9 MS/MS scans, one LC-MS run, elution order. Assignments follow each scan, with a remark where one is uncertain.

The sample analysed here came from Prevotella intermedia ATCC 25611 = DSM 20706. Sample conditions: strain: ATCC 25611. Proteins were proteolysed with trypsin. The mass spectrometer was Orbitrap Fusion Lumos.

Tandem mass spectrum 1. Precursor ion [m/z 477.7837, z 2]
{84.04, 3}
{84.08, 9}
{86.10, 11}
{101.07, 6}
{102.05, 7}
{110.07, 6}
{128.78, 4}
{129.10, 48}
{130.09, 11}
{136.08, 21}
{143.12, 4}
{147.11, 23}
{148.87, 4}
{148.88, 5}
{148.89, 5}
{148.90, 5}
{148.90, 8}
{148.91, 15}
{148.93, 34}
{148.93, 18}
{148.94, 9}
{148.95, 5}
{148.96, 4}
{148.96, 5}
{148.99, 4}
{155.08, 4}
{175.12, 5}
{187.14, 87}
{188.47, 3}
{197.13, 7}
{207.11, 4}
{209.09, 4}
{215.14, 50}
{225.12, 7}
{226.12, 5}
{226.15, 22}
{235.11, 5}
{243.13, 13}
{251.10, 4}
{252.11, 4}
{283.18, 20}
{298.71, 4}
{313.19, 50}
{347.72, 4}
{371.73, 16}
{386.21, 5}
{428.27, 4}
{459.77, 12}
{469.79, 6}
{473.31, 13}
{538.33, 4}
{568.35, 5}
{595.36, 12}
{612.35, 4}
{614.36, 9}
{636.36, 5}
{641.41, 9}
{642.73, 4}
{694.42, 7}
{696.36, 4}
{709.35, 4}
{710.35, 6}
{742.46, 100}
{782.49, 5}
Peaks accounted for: -
Possible sequences: not identified

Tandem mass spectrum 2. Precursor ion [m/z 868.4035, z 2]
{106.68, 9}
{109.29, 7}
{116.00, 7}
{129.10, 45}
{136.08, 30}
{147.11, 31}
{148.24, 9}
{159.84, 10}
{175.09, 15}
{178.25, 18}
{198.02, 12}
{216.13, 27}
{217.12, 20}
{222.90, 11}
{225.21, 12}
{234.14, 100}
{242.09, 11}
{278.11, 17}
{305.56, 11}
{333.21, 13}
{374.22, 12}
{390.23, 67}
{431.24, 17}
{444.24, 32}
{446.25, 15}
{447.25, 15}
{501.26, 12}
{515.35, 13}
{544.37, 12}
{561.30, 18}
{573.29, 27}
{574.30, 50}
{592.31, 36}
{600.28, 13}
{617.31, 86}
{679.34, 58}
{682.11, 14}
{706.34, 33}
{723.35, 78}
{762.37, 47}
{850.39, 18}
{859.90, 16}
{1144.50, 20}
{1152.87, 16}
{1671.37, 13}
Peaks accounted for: -
Possible sequences: unidentified

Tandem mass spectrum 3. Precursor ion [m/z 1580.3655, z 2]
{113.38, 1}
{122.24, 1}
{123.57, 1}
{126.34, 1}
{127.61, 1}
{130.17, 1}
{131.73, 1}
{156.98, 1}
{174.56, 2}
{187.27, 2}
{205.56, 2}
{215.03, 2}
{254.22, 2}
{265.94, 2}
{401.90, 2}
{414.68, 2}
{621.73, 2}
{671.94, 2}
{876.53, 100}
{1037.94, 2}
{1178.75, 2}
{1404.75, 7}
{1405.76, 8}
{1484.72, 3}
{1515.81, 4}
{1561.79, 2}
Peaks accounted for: -
Possible sequences: not identified

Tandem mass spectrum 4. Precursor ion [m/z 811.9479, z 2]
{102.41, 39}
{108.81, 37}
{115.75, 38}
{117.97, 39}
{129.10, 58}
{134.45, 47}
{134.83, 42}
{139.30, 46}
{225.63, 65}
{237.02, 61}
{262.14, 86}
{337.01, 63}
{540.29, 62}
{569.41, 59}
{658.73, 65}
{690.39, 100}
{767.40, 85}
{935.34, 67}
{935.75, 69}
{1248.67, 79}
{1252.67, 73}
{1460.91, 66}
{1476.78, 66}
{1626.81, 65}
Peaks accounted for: -
Possible sequences: no peptide assigned

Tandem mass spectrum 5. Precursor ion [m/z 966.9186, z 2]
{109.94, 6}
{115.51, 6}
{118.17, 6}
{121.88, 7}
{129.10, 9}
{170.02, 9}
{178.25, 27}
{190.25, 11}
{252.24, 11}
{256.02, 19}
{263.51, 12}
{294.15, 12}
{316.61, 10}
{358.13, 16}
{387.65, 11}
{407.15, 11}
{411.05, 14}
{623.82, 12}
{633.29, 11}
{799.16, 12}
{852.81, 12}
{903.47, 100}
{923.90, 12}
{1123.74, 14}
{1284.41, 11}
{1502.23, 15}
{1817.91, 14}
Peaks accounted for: -
Possible sequences: unassigned

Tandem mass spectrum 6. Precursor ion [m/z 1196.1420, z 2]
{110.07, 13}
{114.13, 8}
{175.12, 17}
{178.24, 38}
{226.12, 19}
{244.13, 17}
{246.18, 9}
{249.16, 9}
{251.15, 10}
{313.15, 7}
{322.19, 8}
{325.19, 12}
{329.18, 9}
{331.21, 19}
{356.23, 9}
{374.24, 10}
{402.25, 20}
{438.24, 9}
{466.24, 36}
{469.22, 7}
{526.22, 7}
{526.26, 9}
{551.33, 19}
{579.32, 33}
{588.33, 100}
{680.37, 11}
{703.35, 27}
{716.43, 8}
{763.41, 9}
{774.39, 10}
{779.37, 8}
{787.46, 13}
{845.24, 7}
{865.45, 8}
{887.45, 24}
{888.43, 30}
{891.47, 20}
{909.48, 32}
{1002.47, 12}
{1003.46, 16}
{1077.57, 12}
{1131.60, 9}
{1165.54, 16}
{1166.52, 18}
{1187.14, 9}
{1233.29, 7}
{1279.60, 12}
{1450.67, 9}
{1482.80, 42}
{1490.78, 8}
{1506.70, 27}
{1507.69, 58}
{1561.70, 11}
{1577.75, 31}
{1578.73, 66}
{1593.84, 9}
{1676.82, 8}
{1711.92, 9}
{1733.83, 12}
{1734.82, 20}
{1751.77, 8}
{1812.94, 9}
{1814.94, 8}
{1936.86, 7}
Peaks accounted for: 246.18 [y2], 374.24 [y3], 716.43 [y6], 787.46 [y7], 1482.80 [y13], 1711.92 [y15], 1812.94 [y16], 329.18 [b4], 466.24 [b5], 579.32 [b6], 680.37 [b7], 909.48 [b9], 1077.57 [b11], 1490.78 [b14], 356.23 [y3-H2O], 1593.84 [y14-NH3], 763.41 [b8-H2O], 891.47 [b9-H2O], 438.24 [a5], 551.33 [a6], 1187.14 [p-H2O^2], 322.19 [internal LAH], 469.22 [internal PAWN], 110.07 [imm(H)]
Possible sequences:
1) GSLAHLTTQPAWNINAQTIQVK (0.99)
Monoisotopic mass: 2390.2706 Da
Mass error: -0.5 ppm
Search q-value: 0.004
Residues the ladder does not order: G1-A4, T8-Q9, P10-A11, W12-I14, Q17-I19, V21-K22

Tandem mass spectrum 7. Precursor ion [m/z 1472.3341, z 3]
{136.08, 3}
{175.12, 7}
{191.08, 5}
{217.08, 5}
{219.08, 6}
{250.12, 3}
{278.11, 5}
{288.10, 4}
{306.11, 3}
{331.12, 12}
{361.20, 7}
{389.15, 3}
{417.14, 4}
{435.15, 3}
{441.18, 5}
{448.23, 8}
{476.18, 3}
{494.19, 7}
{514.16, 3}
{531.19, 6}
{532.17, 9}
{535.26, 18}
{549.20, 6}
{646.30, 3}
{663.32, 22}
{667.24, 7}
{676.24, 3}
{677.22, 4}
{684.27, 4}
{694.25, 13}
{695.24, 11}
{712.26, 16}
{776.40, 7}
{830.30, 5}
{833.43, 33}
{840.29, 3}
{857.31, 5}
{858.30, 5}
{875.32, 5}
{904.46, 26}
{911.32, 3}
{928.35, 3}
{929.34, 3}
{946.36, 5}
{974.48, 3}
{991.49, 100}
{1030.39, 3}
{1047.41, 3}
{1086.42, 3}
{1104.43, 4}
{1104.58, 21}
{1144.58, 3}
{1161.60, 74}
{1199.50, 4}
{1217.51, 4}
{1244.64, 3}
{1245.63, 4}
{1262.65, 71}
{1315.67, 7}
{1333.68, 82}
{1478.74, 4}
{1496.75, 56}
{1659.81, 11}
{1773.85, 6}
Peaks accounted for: -
Possible sequences: unassigned

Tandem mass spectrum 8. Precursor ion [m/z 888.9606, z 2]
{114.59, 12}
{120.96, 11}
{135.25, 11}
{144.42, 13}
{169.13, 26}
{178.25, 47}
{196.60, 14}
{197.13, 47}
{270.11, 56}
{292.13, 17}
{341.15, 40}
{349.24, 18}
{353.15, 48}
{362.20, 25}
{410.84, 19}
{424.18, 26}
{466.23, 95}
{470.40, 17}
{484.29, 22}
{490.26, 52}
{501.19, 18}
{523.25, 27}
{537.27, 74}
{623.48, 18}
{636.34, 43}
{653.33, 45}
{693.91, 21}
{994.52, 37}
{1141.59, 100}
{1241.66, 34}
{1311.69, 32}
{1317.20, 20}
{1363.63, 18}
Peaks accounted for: -
Possible sequences: no confident match

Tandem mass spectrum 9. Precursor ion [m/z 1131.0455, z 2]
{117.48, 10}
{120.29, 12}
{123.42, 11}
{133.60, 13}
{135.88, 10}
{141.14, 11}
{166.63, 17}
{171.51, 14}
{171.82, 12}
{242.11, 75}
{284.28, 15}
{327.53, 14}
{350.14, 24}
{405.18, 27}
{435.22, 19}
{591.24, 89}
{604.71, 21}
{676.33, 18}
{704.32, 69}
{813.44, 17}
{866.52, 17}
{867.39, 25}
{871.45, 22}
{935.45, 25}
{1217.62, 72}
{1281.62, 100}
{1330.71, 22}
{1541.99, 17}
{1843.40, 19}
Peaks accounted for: -
Possible sequences: no reliable match